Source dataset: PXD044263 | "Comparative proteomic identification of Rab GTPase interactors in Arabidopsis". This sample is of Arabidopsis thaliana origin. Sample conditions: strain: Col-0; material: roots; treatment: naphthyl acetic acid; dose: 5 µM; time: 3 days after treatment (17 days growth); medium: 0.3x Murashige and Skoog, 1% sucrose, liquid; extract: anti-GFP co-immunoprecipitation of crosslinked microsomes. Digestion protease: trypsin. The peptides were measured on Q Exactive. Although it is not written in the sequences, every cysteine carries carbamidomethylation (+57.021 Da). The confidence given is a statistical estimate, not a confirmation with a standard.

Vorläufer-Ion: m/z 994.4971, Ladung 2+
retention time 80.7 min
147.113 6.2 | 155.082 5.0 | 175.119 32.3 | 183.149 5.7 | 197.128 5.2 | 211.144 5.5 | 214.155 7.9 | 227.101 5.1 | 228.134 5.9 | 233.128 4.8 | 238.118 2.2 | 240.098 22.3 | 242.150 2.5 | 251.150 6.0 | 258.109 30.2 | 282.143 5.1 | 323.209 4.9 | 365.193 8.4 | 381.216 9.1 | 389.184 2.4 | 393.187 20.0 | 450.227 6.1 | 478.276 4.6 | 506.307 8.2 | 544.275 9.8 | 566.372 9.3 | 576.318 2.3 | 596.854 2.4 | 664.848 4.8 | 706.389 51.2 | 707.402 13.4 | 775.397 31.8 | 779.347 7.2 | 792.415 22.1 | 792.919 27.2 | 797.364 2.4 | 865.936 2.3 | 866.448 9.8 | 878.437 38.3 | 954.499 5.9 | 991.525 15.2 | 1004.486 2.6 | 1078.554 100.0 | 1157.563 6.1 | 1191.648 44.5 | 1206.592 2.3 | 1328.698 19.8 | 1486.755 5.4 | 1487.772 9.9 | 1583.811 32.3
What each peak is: 155.08 (internal PG), 175.12 (y1), 240.10 (b2-H2O), 251.15 (internal HI), 258.11 (b2), 393.19 (internal PGTH), 506.31 (y4), 664.85 (y12++), 706.39 (y6), 779.35 (b7-H2O), 792.42 (y15++), 792.92 (y15++ 13C), 797.36 (b7), 865.94 (y16++), 878.44 (y8), 991.53 (y9), 1078.55 (y10), 1191.65 (y11), 1328.70 (y12), 1486.76 (y14), 1583.81 (y15)
Ranking:
  EQFPGTHISLGDAEAIFR [0.99]
Mass error: -0.1 ppm
Matched intensity: 72%
Bond coverage: 11 of 17
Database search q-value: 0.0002
Neutral mass: 1986.980 Da
Residues whose order the peaks leave open: E1-Q2, G5-T6, G11-D12, A13-E14, A15-F17